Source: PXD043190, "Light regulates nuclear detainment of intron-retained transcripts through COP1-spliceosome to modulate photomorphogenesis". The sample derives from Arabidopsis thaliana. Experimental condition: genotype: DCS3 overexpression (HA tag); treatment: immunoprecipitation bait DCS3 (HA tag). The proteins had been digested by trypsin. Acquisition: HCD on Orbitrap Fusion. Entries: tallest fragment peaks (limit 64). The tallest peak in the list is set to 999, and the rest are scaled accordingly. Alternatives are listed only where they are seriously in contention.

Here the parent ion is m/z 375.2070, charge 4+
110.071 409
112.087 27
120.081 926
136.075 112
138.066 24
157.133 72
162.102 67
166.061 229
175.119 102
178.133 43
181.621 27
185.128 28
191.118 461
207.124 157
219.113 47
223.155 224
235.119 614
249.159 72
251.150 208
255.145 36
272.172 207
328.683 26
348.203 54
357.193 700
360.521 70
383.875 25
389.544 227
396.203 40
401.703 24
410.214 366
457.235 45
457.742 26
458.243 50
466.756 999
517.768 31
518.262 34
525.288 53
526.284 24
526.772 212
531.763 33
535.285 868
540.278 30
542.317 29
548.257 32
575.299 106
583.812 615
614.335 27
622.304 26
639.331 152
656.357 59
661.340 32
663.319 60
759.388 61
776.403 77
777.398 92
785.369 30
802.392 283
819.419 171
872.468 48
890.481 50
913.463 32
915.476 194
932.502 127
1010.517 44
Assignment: IAFPHLYNNRPR
Est. probability: 0.99
Alternative assignments: n/a
Modifications: none
Molecular formula: C69H104N22O16
Theoretical neutral mass: 1496.8001 Da
Explained intensity: 87%
Bond coverage: 9 of 11
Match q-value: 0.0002
Measured neutral mass: 1496.799 Da
Order not fixed by the main ion series: I1-A2, N9-R10
Peaks accounted for:
110.071 409 Imm-H
112.087 27 Imm-R-NH3
120.081 926 Imm-F
136.075 112 Imm-Y
138.066 24 unknown
157.133 72 a2
162.102 67 unknown
166.061 229 unknown
175.119 102 y1
178.133 43 unknown
181.621 27 unknown
185.128 28 b2
191.118 461 internal AF-CO
207.124 157 internal PH-CO
219.113 47 internal AF
223.155 224 internal HL-CO
235.119 614 internal PH
249.159 72 unknown
251.150 208 internal HL
255.145 36 y2-NH3
272.172 207 y2
328.683 26 y5(2+)
348.203 54 internal PHL
357.193 700 y8(3+)
360.521 70 unknown
383.875 25 unknown
389.544 227 y9(3+)
396.203 40 unknown
401.703 24 y6-NH3(2+)
410.214 366 y6(2+)
457.235 45 unknown
457.742 26 unknown
458.243 50 y7-NH3(2+)
466.756 999 y7(2+)
517.768 31 unknown
518.262 34 unknown
525.288 53 y4-NH3
526.284 24 unknown
526.772 212 b9-H2O(2+)
531.763 33 unknown
535.285 868 y8(2+)
540.278 30 unknown
542.317 29 y4
548.257 32 internal YNNR
575.299 106 y9-NH3(2+)
583.812 615 y9(2+)
614.335 27 unknown
622.304 26 unknown
639.331 152 y5-NH3
656.357 59 y5
661.340 32 unknown
663.319 60 unknown
759.388 61 unknown
776.403 77 unknown
777.398 92 unknown
785.369 30 unknown
802.392 283 y6-NH3
819.419 171 y6
872.468 48 unknown
890.481 50 unknown
913.463 32 unknown
915.476 194 y7-NH3
932.502 127 y7
1010.517 44 unknown